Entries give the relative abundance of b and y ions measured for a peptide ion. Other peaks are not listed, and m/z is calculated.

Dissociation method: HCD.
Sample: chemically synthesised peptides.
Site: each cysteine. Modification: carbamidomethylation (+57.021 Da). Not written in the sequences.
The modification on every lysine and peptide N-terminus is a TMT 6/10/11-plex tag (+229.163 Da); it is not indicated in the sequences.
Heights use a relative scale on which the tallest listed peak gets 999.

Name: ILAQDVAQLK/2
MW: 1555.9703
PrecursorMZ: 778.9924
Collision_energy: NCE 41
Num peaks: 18
343.254 999 b1
376.276 539 y1
456.338 629 b2
489.360 310 y2
527.375 350 b3
617.418 180 y3
655.434 150 b4
688.456 230 y4
770.461 829 b5
787.524 150 y5
869.529 190 b6
902.551 80 y6
940.567 130 b7
1030.609 30 y7
1068.625 80 b8
1101.646 50 y8
1181.709 10 b9
1214.731 40 y9

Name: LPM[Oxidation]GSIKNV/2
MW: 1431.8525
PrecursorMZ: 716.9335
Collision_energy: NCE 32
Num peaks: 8
343.254 999 b1
545.810 266 y8²⁺
589.387 67 y3
601.373 67 b7²⁺
658.394 67 b8²⁺
702.471 44 y4
846.525 67 y6
1090.613 289 y8

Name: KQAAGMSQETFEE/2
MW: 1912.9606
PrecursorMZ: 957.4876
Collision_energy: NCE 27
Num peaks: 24
424.171 40 y3
523.315 70 b6²⁺
525.219 30 y4
566.831 60 b7²⁺
587.428 60 b1
630.860 170 b8²⁺
654.262 20 y5
695.382 639 b9²⁺
715.487 40 b2
745.906 919 b10²⁺
782.320 20 y6
786.524 60 b3
819.440 579 b11²⁺
857.561 100 b4
869.352 20 y7
883.961 999 b12²⁺
914.582 30 b5
1045.623 100 b6
1057.414 10 y9
1128.451 10 y10
1132.655 40 b7
1260.714 50 b8
1389.756 60 b9
1490.804 30 b10

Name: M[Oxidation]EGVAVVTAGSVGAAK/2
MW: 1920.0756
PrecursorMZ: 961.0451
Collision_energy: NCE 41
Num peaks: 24
376.276 999 y1
377.206 120 b1
445.269 20 y8²⁺
447.313 639 y2
506.248 100 b2
518.350 310 y3
545.327 40 y10²⁺
563.270 150 b3
575.371 889 y4
662.338 190 b4
674.440 280 y5
733.375 280 b5
761.472 200 y6
818.493 410 y7
832.444 180 b6
889.530 380 y8
931.512 60 b7
990.578 420 y9
1032.560 20 b8
1089.646 250 y10
1188.715 90 y11
1247.650 20 b11
1259.752 100 y12
1415.842 30 y14

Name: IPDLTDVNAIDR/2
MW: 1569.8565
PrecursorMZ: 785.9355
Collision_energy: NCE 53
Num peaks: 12
175.119 999 y1
290.146 100 y2
343.254 400 b1
403.230 30 y3
474.267 40 y4
555.334 240 b3
588.310 20 y5
668.418 20 b4
687.378 90 y6
802.405 10 y7
884.493 50 b6
1016.537 10 y9

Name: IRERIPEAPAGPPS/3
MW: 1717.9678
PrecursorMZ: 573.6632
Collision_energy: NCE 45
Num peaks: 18
106.050 10 y1
203.103 939 y2
250.181 30 b2²⁺
300.155 509 y3
314.703 20 b3²⁺
343.254 120 b1
357.177 20 y4
392.753 180 b4²⁺
449.295 40 b5²⁺
497.822 50 b6²⁺
499.355 50 b2
562.343 999 b7²⁺
597.861 450 b8²⁺
628.398 70 b3
646.388 290 b9²⁺
681.906 539 b10²⁺
710.417 669 b11²⁺
784.499 30 b4

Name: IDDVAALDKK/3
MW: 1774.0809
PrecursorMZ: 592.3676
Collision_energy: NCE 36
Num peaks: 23
343.254 150 b1
367.270 999 y2²⁺
376.276 170 y1
424.784 60 y3²⁺
458.281 260 b2
481.326 130 y4²⁺
516.845 140 y5²⁺
552.363 170 y6²⁺
573.308 579 b3
601.897 629 y7²⁺
659.411 350 y8²⁺
672.377 150 b4
700.414 80 b9²⁺
716.924 370 y9²⁺
733.534 70 y2
743.414 180 b5
814.451 120 b6
848.561 110 y3
927.535 30 b7
961.645 60 y4
1032.682 60 y5
1042.562 330 b8
1103.719 30 y6

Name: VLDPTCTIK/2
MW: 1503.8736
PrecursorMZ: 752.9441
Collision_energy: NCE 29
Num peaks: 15
329.239 180 b1
376.276 140 y1
442.323 140 b2
474.773 20 y6²⁺
489.360 40 y2
557.350 999 b3
590.407 30 y3
750.438 30 y4
755.450 20 b5
915.481 20 b6
948.539 879 y6
1016.528 30 b7
1063.566 100 y7
1129.612 50 b8
1176.650 150 y8

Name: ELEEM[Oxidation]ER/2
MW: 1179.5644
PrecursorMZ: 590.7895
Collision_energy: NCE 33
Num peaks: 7
175.119 999 y1
359.213 333 b1
451.197 166 y3
472.297 166 b2
580.240 166 y4
601.339 666 b3
730.382 666 b4

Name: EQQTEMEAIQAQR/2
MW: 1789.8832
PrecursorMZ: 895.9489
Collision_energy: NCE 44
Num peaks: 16
175.119 929 y1
303.178 140 y2
359.213 989 b1
374.215 200 y3
487.271 699 b2
502.273 100 y4
615.330 579 b3
686.394 320 y6
716.378 330 b4
815.437 40 y7
845.420 999 b5
946.477 170 y8
976.461 390 b6
1075.520 50 y9
1105.503 490 b7
1176.540 200 b8

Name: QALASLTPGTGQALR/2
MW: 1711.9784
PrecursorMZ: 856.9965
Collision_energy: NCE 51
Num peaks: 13
175.119 420 y1
288.203 50 y2
358.229 999 b1
359.240 110 y3
429.266 639 b2
487.299 20 y4
542.350 360 b3
544.320 40 y5
613.387 260 b4
645.368 10 y6
700.419 180 b5
799.442 40 y8
813.503 20 b6

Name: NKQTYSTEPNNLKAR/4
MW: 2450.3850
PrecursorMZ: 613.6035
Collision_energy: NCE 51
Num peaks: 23
175.119 999 y1
246.156 250 y2
302.211 50 y3²⁺
344.213 529 b1
351.239 320 b2²⁺
358.753 60 y4²⁺
415.268 579 b3²⁺
415.774 260 y5²⁺
465.792 569 b4²⁺
472.796 30 y6²⁺
521.322 350 y7²⁺
547.324 310 b5²⁺
590.840 320 b6²⁺
603.414 100 y3
641.364 180 b7²⁺
701.471 50 b2
705.885 100 b8²⁺
716.498 70 y4
829.530 40 b3
830.541 70 y5
930.577 40 b4
944.584 50 y6
1041.637 300 y7

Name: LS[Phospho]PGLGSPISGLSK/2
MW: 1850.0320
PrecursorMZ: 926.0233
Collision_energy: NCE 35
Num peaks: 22
343.254 569 b1
376.276 719 y1
463.308 529 y2
465.795 40 y7²⁺
510.253 420 b2
576.392 120 y3
594.363 20 y10²⁺
633.413 310 y4
664.327 100 b4
671.401 120 y12²⁺
720.445 490 y5
777.411 200 b5
833.529 70 y6
834.432 70 b6
921.464 40 b7
930.582 789 y7
1017.614 200 y8
1074.636 450 y9
1131.601 40 b9
1187.720 120 y10
1244.741 100 y11
1341.794 999 y12